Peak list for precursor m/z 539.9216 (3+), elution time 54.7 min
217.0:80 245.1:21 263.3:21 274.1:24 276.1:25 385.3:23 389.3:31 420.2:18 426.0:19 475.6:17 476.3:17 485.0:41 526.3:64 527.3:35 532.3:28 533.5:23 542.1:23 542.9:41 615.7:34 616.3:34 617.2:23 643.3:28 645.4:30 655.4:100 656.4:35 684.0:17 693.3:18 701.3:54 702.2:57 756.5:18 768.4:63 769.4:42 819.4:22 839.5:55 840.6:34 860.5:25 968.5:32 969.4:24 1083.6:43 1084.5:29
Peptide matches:
  SEGNFDEAIEHLTR: secure, 99%
Calculated mass: 1616.7431 Da
Precursor mass error: -0.1 ppm
Intensity explained: 61%
Precursor neutral mass: 1616.743 Da
Marked peaks:
mz,ion
217.0,b2
274.1,b3
276.1,y2
389.3,y3
420.2,y7++
426.0,b8++
485.0,y8++
526.3,y4
542.1,y9++
616.3,y10++
655.4,y5
656.4,y5 isotope
701.3,y12++
768.4,y6
839.5,y7
840.6,y7 isotope
968.5,y8
969.4,y8 isotope
1083.6,y9
1084.5,y9 isotope

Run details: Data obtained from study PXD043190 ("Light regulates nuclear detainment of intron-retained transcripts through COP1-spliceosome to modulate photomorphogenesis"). Sample: Arabidopsis thaliana. Experimental condition: genotype: DCS6 overexpression (YFP tag); treatment: immunoprecipitation bait DCS6 (YFP tag). enzyme=trypsin. How were the spectra acquired? On Orbitrap Fusion, using HCD. Low-resolution MS/MS; allow 0.5 m/z on fragment masses.